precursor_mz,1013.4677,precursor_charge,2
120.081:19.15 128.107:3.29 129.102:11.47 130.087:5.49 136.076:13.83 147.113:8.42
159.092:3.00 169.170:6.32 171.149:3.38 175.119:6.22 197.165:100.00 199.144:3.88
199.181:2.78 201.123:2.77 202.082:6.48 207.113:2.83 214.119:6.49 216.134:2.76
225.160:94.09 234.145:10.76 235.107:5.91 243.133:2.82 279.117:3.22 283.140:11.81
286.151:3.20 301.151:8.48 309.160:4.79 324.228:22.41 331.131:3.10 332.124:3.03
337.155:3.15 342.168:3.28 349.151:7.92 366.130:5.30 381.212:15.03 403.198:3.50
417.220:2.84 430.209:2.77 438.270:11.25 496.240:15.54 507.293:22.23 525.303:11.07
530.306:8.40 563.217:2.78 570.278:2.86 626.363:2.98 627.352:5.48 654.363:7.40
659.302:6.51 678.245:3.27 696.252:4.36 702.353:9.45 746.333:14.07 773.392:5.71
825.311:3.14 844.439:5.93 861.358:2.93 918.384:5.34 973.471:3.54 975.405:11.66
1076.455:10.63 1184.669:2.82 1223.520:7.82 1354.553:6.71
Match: [+26.0157]-VVVNSFMFTGGDSYDFSK (85%)
PTMs: an acetaldehyde adduct on the N-terminus
Error: +0.9 ppm
Explained intensity: 81%
Protein: 5'-nucleotidase family protein (TDE_2257, Q73KG1)
Residues: 479-496
Taxon: Treponema denticola
Interpreted peaks: immonium F (120.081); y1-H2O (129.102); y1-NH3 (130.087); immonium Y (136.076); y1 (147.113); internal VV-CO (171.149); a2 (197.165); internal VV (199.144); internal NS (202.082); internal SF-CO (207.113); internal VN (214.119); y2-H2O (216.134); b2 (225.160); y2 (234.145); internal SF (235.107); internal FM (279.117); internal VNS-H2O (283.140); internal VNS (301.151); b3 (324.228); internal NSF (349.151); internal DSY (366.130); y3 (381.212); b4 (438.270); y4 (496.240); b5-H2O (507.293); b5 (525.303); b6-H2O (654.363); y5 (659.302); y6 (746.333); y7 (861.358); y8 (918.384); y9 (975.405); y10 (1076.455); y11 (1223.520); y12 (1354.553)

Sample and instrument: The sample was taken from Treponema denticola ATCC 35405. Sample details: strain: ATCC 35405. Proteins were proteolysed with trypsin. Instrument for these spectra: Q Exactive.